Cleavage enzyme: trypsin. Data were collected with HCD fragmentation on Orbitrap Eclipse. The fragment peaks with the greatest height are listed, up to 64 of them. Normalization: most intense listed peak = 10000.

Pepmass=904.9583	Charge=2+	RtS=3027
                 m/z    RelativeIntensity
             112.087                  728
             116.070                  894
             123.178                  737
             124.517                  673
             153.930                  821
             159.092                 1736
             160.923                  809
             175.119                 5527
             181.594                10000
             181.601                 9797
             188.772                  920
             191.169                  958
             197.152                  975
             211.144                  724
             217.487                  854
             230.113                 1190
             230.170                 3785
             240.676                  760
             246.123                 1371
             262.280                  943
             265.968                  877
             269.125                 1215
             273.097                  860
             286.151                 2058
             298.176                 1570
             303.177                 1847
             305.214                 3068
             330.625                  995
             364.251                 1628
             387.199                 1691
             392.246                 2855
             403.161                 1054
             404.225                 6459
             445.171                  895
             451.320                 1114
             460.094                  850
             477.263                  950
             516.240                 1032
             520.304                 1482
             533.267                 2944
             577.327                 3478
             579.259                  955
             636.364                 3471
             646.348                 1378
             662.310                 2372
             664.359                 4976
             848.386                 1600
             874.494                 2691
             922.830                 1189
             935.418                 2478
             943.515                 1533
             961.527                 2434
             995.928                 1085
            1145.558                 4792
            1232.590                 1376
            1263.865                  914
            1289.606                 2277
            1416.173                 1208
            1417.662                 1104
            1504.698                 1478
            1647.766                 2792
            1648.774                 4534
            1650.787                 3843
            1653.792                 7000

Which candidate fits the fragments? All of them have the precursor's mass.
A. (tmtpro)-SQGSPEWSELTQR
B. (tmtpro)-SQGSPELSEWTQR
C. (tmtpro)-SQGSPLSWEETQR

Answer: C
Ion matches (b and y): 12 for A, 11 for B and 17 for C.

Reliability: high, 99%
Fragment matches: 112.087 (imm. R-NH3), 159.092 (imm. W), 175.119 (y1+), 211.144 (int PL), 230.113 (int TQ), 286.151 (y2-NH3+), 298.176 (int SPL), 303.177 (y2+), 305.214 (whole tag), 364.251 (a1+), 387.199 (y3-NH3+), 392.246 (b1+), 403.161 (int SWE), 404.225 (y3+), 445.171 (int WEE), 516.240 (y4-NH3+), 520.304 (b2+), 533.267 (y4+), 577.327 (b3+), 636.364 (a4+), 646.348 (b4-H2O+), 662.310 (y5+), 664.359 (b4+), 848.386 (y6+), 874.494 (b6+), 935.418 (y7+), 943.515 (b7-H2O+), 961.527 (b7+), 1145.558 (y9+), 1232.590 (y10+), 1289.606 (y11+), 1417.662 (y12+)